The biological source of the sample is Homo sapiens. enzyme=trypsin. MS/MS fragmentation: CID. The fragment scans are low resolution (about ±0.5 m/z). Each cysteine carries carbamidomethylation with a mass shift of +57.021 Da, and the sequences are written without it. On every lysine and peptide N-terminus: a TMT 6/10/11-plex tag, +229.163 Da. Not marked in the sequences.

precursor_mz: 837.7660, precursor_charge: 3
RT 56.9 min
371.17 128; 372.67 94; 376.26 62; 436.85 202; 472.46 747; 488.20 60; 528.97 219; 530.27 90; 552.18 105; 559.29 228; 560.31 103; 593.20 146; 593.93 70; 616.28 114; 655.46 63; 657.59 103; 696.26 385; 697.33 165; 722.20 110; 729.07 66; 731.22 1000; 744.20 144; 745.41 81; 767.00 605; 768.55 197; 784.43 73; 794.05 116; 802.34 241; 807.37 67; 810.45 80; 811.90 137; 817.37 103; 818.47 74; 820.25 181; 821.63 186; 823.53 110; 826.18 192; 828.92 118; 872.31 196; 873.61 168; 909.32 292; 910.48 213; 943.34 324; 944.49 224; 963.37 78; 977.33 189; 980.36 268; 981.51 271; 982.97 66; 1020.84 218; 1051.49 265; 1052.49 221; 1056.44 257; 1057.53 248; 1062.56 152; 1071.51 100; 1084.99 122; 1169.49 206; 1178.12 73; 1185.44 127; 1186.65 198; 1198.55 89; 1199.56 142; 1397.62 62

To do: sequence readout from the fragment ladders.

Precursor m/z 837.7660, charge 3+, neutral mass 2510.276 Da.

From the C-terminus, the y series, with water plus one proton (19.018) as its origin:
y 371.17: +352.15 = an unassigned stretch
y 559.29: +188.12 = a gap that fits G + M, or S + T (order open)
y 696.26: +136.97 = H
y 909.32: +213.06 = a gap that fits G + R, or N + V (order open)
y 980.36: +71.04 = A
y 1051.49: +71.13 = A
y 1198.55: +147.06 = F
How far from the last y ion to MH+? 1312.73 = an unassigned stretch

b series, N-terminal residue first, counted from a proton (1.007):
b2 488.20: +487.19 = a mass that would fit E + E, after taking off the terminal +229.16
b3 616.28: +128.08 = Q
b4 744.20: +127.92 = Q
b5 872.31: +128.11 = Q
b6 943.34: +71.03 = A
b7 1056.44: +113.10 = L/I
b8 1185.44: +129.00 = E

Across the two ladders, b 1185.44 to the complement of y 1198.55: 128.30 = Q

That gives (487.19 Da)QQQALEQFAA(213.06 Da)H(188.12 Da)(352.15 Da); these steps do not settle the rest. L = Leu or Ile.

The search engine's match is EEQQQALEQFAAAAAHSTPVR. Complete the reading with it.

The gap of 487.19 is (tmt)-EE, calculated 487.248.
The gap of 213.06 is AAA, calculated 213.111.
The gap of 188.12 is ST, calculated 188.080.
The gap of 352.15 is PVR, calculated 352.222.
Its calculated mass is 2510.272 Da, and the precursor gives 2510.276.

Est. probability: 0.99
Matched peaks: y3 = 371.17; b2 = 488.20; y5 = 559.29; y5 iso1 = 560.31; b3 = 616.28; y6 = 696.26; y6 iso1 = 697.33; b10^2 = 731.22; b4 = 744.20; b12^2 = 802.34; y16^2 or y8-H2O = 820.25; b5 = 872.31; y9 = 909.32; y9 iso1 = 910.48; b6 = 943.34; b6 iso1 = 944.49; y10-NH3 = 963.37; b16^2 = 977.33; y10 = 980.36; y11 = 1051.49; y11 iso1 = 1052.49; b7 = 1056.44; b18^2 = 1071.51; b20^2 = 1169.49; b8 = 1185.44; y12 = 1198.55